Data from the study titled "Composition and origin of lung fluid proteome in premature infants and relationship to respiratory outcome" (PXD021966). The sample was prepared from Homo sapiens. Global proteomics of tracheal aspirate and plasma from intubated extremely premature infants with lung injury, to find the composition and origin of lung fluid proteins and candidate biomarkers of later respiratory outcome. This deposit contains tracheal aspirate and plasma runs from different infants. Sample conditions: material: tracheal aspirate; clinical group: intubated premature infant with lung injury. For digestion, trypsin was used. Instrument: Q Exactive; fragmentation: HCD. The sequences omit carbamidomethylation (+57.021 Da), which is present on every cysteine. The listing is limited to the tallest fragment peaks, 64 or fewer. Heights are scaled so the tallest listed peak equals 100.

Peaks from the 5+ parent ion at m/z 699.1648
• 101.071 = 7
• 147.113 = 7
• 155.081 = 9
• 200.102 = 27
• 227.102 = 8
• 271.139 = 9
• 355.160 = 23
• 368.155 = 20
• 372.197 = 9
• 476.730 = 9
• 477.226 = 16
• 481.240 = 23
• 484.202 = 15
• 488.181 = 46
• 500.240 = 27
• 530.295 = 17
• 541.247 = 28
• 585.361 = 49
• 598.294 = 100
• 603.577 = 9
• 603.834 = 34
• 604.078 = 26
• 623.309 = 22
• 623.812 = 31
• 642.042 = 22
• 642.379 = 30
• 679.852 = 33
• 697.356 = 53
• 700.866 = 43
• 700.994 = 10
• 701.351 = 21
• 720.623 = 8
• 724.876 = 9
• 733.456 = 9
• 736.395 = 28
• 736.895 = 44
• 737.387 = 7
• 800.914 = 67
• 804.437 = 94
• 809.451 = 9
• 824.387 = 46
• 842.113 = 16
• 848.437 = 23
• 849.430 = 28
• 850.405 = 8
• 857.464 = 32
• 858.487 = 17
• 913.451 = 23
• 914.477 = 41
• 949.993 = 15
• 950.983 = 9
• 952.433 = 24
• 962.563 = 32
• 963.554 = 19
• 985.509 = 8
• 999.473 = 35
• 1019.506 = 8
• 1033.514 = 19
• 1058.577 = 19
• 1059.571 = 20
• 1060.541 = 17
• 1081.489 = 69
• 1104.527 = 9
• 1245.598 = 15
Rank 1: SRQPEPEQEPGMSDPLPKPLRDPLPDPLLDK
Match confidence: 0.90
Other contenders: none
PTMs: none
Chemical formula: C153H247N41O50S
Monoisotopic mass: 3490.7766 Da
Error: +3.1 ppm
Explained intensity: 38%
Cleavages seen: 9 of 30
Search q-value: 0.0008
Organism: Homo sapiens
Observed mass: 3490.788 Da
Residues the ladder does not order: S1-Q3, P4-E5, P6-E7, P10-D14, P15-P19, L20-D26, P27-D30
Annotation: 598.29 b5; 804.44 y22 3+; 1081.49 b9; 585.36 y5; 488.18 int PGMSD; 824.39 b7; 962.56 y17 2+; 642.38 y17 3+ iso1; 541.25 b9 2+; 952.43 b8; 355.16 int QPE; 642.04 y17 3+; 484.20 int EPEQ; 700.99 b19 3+; 476.73 b8 2+; 372.20 b3; 147.11 y1; 101.07 Imm-Q